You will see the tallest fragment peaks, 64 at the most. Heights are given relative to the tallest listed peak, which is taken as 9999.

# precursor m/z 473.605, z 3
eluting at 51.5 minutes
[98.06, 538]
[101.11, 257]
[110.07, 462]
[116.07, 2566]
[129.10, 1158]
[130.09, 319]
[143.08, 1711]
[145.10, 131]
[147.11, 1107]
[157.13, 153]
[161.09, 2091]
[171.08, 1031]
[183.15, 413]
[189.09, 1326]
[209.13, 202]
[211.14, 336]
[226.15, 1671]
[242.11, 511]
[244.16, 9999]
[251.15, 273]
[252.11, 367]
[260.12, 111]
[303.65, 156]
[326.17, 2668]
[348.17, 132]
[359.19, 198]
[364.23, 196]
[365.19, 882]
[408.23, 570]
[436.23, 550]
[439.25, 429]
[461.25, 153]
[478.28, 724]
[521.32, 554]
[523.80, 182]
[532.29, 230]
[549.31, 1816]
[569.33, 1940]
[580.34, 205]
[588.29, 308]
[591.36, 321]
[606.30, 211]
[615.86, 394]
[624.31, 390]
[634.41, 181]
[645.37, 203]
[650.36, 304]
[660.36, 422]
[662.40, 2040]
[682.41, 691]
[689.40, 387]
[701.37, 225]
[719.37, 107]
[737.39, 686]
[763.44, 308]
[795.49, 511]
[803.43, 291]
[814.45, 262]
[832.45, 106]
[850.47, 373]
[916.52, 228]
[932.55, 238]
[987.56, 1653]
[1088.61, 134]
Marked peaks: 147.11 = y(1) | 244.16 = y(2) | 359.19 = y(3) | 569.33 = y(5) | 682.41 = y(6) | 795.49 = y(7) | 932.55 = y(8) | 523.80 = y(9)++ | 580.34 = y(10)++ | 615.86 = y(11)++ | 189.09 = b(2) | 260.12 = b(3) | 624.31 = b(6) | 737.39 = b(7) | 850.47 = b(8) | 129.10 = y(1)-H2O | 130.09 = y(1)-NH3 | 226.15 = y(2)-H2O | 171.08 = b(2)-H2O | 242.11 = b(3)-H2O | 606.30 = b(6)-H2O | 303.65 = b(6)-H2O++ | 719.37 = b(7)-H2O | 832.45 = b(8)-H2O | 161.09 = a(2) | 183.15 = int(LP-CO) | 211.14 = int(LP) | 251.15 = int(HL) | 252.11 = int(NH) | 326.17 = int(PLD) | 364.23 = int(HLL) | 365.19 = int(LNH) | 436.23 = int(ALNH) | 439.25 = int(LPLD) | 478.28 = int(LNHL) | 101.11 = K immonium | 110.07 = H immonium
First choice: STALNHLLPLDPK
Posterior probability: 0.99
Monoisotopic mass: 1417.7929 Da; Explained intensity: 67%; Bond coverage: 10 of 12

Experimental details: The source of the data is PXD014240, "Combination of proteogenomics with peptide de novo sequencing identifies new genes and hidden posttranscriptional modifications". Origin (species): Sordaria macrospora. The sample: strain: R19027 (wild type); genotype: wild type; genome: PRJNA391581; material: mycelium; time: 7 days; medium: BMM liquid medium; method: trypsin digestion, pH 8. The digest was prepared with trypsin.